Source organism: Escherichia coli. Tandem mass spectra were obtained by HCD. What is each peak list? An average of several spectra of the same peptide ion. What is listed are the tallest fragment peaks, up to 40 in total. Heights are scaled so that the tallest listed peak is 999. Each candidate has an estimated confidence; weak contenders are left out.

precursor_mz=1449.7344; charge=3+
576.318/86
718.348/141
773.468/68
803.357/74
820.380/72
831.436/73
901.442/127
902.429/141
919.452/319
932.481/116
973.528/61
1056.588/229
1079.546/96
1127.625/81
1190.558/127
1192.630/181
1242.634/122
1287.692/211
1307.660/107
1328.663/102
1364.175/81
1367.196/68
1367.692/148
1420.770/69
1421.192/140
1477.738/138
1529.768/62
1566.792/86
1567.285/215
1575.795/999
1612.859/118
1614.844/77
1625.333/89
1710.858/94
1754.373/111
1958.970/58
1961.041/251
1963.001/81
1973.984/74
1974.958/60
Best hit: KFGVEVIAETN[Deamidated]VPLDPN[Deamidated]VHQAIAMVESDDVAPGNVLGIMQK (confidence 50%) / KFGVEVIAETNVPLDPN[Deamidated]VHQ[Deamidated]AIAMVESDDVAPGNVLGIMQK (confidence 5%)
These differ only in where the modification sits.
Explained peaks (best match):
ion	m/z
y5	576.318
y10	1056.588
y11	1127.625
y19	1973.984
y21(2+)	1079.546
y26(2+)	1367.692
b7	773.468
b9	973.528
b16	1710.858
b38-NH3(2+)	1963.001
y19 isotope	1974.958